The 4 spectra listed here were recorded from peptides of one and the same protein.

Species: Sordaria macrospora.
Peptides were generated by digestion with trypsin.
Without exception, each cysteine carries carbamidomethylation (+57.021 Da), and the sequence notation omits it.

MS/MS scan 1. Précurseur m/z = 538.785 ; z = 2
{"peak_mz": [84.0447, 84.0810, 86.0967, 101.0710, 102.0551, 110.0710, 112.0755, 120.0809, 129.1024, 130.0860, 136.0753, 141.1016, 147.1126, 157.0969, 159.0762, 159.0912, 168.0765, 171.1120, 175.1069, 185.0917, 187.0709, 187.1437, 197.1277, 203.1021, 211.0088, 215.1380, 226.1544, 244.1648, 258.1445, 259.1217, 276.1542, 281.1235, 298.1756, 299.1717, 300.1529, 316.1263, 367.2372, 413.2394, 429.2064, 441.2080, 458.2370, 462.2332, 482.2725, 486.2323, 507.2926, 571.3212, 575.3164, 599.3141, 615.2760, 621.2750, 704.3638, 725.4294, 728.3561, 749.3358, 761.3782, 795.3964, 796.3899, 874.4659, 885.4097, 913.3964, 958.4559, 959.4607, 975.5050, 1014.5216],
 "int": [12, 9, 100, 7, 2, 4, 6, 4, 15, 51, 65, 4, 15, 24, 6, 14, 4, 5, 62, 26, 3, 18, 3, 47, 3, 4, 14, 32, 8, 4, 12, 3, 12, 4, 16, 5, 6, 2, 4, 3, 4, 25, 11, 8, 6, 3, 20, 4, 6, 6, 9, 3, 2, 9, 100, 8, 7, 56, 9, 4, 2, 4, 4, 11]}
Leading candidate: TTIGELWEK
Chance of being right: 99%
Ions assigned:
Imm-E-H2O	84.04
Imm-K-NH3	84.08
Imm-L/I	86.10
Imm-E	102.06
y1-H2O+	129.10
y1-NH3+	130.09
y1+	147.11
internal GE-CO	159.08
Imm-W	159.09
internal IG	171.11
a2+	175.11
b2-H2O+	185.09
internal GE	187.07
internal TI-CO	187.14
internal TI-H2O	197.13
b2+	203.10
internal TI	215.14
y2-H2O+	258.14
y2+	276.15
b3-H2O+	298.18
internal IGE	300.15
internal WE	316.13
internal IGEL	413.24
y3+	462.23
internal GELW	486.23
y4+	575.32
y5+	704.36
y6+	761.38
y7+	874.47
y8+	975.51

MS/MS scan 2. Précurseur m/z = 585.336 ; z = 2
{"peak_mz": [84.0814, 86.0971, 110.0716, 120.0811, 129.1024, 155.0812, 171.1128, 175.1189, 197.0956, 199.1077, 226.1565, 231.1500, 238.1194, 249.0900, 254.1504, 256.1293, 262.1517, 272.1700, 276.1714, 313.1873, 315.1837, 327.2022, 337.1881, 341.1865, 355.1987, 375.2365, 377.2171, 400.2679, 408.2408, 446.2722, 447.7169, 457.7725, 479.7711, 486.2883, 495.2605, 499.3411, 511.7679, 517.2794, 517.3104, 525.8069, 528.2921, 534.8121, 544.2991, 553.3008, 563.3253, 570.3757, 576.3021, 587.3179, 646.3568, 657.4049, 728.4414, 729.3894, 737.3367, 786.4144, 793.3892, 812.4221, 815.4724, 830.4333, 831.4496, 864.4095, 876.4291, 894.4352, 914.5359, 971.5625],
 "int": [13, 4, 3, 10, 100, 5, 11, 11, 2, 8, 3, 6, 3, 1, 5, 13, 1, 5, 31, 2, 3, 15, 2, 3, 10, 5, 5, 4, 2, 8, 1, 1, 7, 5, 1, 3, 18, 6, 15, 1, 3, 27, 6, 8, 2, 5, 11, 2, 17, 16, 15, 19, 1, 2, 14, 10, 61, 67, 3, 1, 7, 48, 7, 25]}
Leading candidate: TPGVSASAVKPR
Chance of being right: 99%
Ions assigned:
Imm-K-NH3	84.08
a2+	171.11
y1+	175.12
b2+	199.11
b3-H2O+	238.12
internal PGV	254.15
b3+	256.13
y2+	272.17
a4+	327.20
b4-H2O+	337.19
b4+	355.20
y3+	400.27
y8++	408.24
y9++	457.77
y10++	486.29
b6-H2O+	495.26
y4+	499.34
y11-H2O++	525.81
y11++	534.81
y5+	570.38
y6+	657.40
y7+	728.44
y8+	815.47
y9+	914.54
y10+	971.56
Further peaks fit a co-eluting peptide: FKTM[Oxidation]EAASLR, 2+, precursor 585.30. Ions: b2+ 276.17, y3+ 375.24, b3+ 377.22, y4+ 446.27, y5+ 517.31, y6+ 646.36, y7+ 793.39, y8+ 894.44

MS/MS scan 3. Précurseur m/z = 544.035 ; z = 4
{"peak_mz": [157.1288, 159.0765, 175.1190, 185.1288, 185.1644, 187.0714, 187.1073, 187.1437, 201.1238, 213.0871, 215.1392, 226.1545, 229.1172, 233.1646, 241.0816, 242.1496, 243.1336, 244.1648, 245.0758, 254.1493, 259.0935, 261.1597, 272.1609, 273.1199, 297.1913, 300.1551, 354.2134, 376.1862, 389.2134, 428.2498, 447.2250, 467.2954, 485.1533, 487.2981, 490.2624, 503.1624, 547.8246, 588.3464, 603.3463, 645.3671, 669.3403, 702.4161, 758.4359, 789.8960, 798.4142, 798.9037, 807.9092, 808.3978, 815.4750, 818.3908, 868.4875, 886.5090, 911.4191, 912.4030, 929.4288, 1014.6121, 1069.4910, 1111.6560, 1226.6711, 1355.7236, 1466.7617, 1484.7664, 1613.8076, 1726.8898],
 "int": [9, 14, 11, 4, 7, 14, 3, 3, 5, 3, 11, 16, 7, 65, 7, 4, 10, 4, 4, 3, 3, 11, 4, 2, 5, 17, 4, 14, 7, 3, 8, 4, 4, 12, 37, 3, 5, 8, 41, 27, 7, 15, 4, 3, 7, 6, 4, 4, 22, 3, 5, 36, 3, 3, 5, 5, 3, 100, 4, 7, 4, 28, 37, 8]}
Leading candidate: FLDAIEEEDPKAGLGTSRPK
Chance of being right: 99%
Ions assigned:
internal GT	159.08
internal AI	185.13
internal DA	187.07
internal LD-CO	201.12
internal DP	213.09
internal IE-CO	215.14
y2-H2O+	226.15
internal LD	229.12
a2+	233.16
internal EE-H2O	241.08
internal AGL	242.15
internal IE	243.13
y2+	244.16
internal ED	245.08
internal LGT-H2O	254.15
internal EE	259.09
b2+	261.16
internal LGT	272.16
internal PKA	297.19
internal LDA	300.16
internal PKAG	354.21
b3+	376.19
b4+	447.23
internal PKAGL	467.30
y4+	487.30
internal EEED	503.16
y11-NH3++	547.82
y5+	588.35
y6+	645.37
y15-NH3++	798.90
y8+	815.48
b7+	818.39
y9+	886.51
b8-H2O+	929.43
y10+	1014.61
y11+	1111.66
y12+	1226.67
y13+	1355.72
y14-H2O+	1466.76
y14+	1484.77
y15+	1613.81
y16+	1726.89
Further peaks fit a co-eluting peptide: VSLQSNDGQVITVDR, 3+, precursor 544.28. Ions: y1+ 175.12, b2+ 187.11, y3+ 389.21, b4+ 428.25, y4+ 490.26, y5+ 603.35, y6+ 702.42

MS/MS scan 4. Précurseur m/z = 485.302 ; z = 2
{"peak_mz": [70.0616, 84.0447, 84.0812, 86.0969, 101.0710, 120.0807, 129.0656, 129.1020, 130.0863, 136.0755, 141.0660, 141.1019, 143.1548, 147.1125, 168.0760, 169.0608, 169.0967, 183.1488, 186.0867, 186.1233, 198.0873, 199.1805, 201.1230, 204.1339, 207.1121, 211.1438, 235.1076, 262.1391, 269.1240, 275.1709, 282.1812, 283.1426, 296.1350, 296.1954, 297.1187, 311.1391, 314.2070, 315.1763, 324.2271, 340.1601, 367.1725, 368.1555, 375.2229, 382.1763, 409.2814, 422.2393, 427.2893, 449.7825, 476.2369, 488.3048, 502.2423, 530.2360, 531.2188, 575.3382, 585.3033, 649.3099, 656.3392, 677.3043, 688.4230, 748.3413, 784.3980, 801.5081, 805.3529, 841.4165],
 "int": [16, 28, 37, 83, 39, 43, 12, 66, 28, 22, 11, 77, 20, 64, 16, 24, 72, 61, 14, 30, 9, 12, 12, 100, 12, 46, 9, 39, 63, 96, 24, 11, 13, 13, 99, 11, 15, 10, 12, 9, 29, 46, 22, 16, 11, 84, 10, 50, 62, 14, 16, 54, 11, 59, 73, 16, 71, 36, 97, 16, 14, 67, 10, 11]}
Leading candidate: APLLSLIDK
Chance of being right: 99%
Ions assigned:
Imm-K-NH3	84.08
Imm-L/I	86.10
y1-H2O+	129.10
y1-NH3+	130.09
a2+	141.10
y1+	147.11
b2+	169.10
y2+	262.14
b3+	282.18
internal LLS-H2O	296.20
internal LLS	314.21
internal PLL	324.23
y3+	375.22
internal LLSL	427.29
y8++	449.78
y4+	488.30
y5+	575.34
y6+	688.42
y7+	801.51

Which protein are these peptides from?
Microtubule associated protein (SMACR_00093, A0A8S8ZSC7).

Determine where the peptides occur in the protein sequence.
TTIGELWEK (257-265), APLLSLIDK (365-373), FLDAIEEEDPKAGLGTSRPK (452-471), TPGVSASAVKPR (472-483).

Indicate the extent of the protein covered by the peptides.
6% coverage, from 50 of 793 residues.